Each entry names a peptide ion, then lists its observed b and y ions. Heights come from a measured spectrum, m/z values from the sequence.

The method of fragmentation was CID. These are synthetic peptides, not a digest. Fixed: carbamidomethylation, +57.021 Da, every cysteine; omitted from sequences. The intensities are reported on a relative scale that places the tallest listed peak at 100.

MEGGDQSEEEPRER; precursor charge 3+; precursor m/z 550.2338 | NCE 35
175.119 1 y1
230.635 1 y3²⁺
261.090 11 b2
279.161 2 y4²⁺
304.162 1 y2
318.112 1 b3
343.683 1 y5²⁺
375.133 1 b4
408.204 1 y6²⁺
460.263 1 y3
472.725 1 y7²⁺
490.160 1 b5
557.315 1 y4
580.271 8 y9²⁺
618.219 1 b6
637.784 2 y10²⁺
666.295 4 y11²⁺
673.270 1 b12²⁺
686.358 2 y5
694.805 100 y12²⁺
705.251 1 b7
737.791 1 b13²⁺
759.327 23 y13²⁺
815.401 1 y6
834.293 1 b8
944.443 1 y7
963.336 1 b9
1031.475 1 y8
1092.379 1 b10

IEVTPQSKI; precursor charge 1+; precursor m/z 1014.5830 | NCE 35
342.202 1 b3
347.229 6 y3
443.250 2 b4
475.287 2 y4
540.303 1 b5
572.340 100 y5
668.361 5 b6
673.388 17 y6
755.393 7 b7
772.456 22 y7
883.488 14 b8
901.499 9 y8

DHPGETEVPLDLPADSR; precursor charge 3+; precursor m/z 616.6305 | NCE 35
175.119 1 y1
204.087 1 b4²⁺
253.093 1 b2
262.151 5 y2
268.609 1 b5²⁺
273.138 10 y5²⁺
319.132 1 b6²⁺
329.680 3 y6²⁺
350.146 1 b3
377.178 1 y3
383.654 1 b7²⁺
387.193 1 y7²⁺
407.167 1 b4
433.188 17 b8²⁺
443.735 1 y8²⁺
448.215 2 y4
481.714 9 b9²⁺
492.261 100 y9²⁺
536.210 2 b5
538.256 13 b10²⁺
541.796 18 y10²⁺
545.268 64 y5
595.770 21 b11²⁺
606.317 1 y11²⁺
637.258 1 b6
652.312 92 b12²⁺
656.841 1 y12²⁺
658.352 7 y6
700.838 1 b13²⁺
721.362 1 y13²⁺
736.357 2 b14²⁺
749.873 1 y14²⁺
766.300 13 b7
773.379 15 y7
793.870 7 b15²⁺
798.399 1 y15²⁺
837.386 1 b16²⁺
865.369 66 b8
886.463 3 y8
962.421 1 b9
983.516 18 y9
1075.505 1 b10
1082.584 1 y10
1190.532 3 b11
1303.616 5 b12

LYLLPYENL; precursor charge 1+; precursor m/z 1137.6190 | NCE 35
375.187 1 y3
390.239 9 b3
503.323 4 b4
538.251 1 y4
600.376 4 b5
635.304 100 y5
748.388 19 y6
763.439 4 b6
861.472 7 y7
892.482 12 b7
1006.524 8 b8
1024.535 1 y8

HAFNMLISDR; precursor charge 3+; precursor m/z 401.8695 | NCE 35
175.119 2 y1
189.093 1 y3²⁺
209.103 1 b2
235.611 1 b4²⁺
245.635 17 y4²⁺
290.146 2 y2
301.131 8 b5²⁺
302.177 10 y5²⁺
356.172 1 b3
357.673 95 b6²⁺
367.697 1 y6²⁺
377.178 33 y3
414.215 28 b7²⁺
424.718 1 y7²⁺
457.731 3 b8²⁺
470.215 9 b4
490.262 100 y4
498.253 1 y8²⁺
515.245 1 b9²⁺
533.771 1 y9²⁺
601.255 50 b5
603.346 12 y5
714.339 17 b6
734.387 1 y6

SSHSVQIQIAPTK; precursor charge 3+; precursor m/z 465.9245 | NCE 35
147.113 3 y1
173.110 1 y3²⁺
175.071 1 b2
200.085 1 b4²⁺
208.629 1 y4²⁺
248.160 1 y2
249.619 2 b5²⁺
265.171 3 y5²⁺
312.130 1 b3
313.648 9 b6²⁺
329.200 15 y6²⁺
345.213 16 y3
370.190 41 b7²⁺
385.742 30 y7²⁺
399.162 3 b4
416.250 50 y4
434.220 49 b8²⁺
449.771 7 y8²⁺
490.762 40 b9²⁺
498.231 3 b5
499.306 4 y9²⁺
526.280 14 b10²⁺
529.334 100 y5
574.807 2 b11²⁺
625.330 5 b12²⁺
626.289 49 b6
657.393 41 y6
739.373 15 b7
770.477 10 y7
867.432 7 b8
980.516 1 b9
1051.553 1 b10

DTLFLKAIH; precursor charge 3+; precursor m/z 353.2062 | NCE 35
135.084 1 y2²⁺
156.077 8 y1
217.082 12 b2
234.650 4 y4²⁺
269.161 1 y2
291.192 4 y5²⁺
330.166 7 b3
340.198 4 y3
359.710 1 b6²⁺
364.726 28 y6²⁺
395.229 1 b7²⁺
421.268 100 y7²⁺
451.771 2 b8²⁺
468.293 2 y4
471.792 8 y8²⁺
477.234 21 b4
581.377 1 y5
590.318 1 b5
718.413 1 b6
728.445 1 y6
789.451 1 b7

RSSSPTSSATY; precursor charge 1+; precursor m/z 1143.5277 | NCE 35
331.172 4 b3
418.204 20 b4
441.198 1 y4
515.257 3 b5
528.230 1 y5
616.305 14 b6
629.278 1 y6
703.337 12 b7
726.330 32 y7
790.369 30 b8
813.362 7 y8
861.406 28 b9
900.395 11 y9
962.454 100 b10
987.427 5 y10

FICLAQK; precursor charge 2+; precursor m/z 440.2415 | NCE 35
147.113 2 y1
261.160 32 b2
275.171 2 y2
310.165 3 y5²⁺
346.208 6 y3
366.707 3 y6²⁺
421.190 10 b3
459.293 11 y4
534.274 2 b4
605.312 3 b5
619.323 100 y5
732.407 5 y6
733.370 7 b6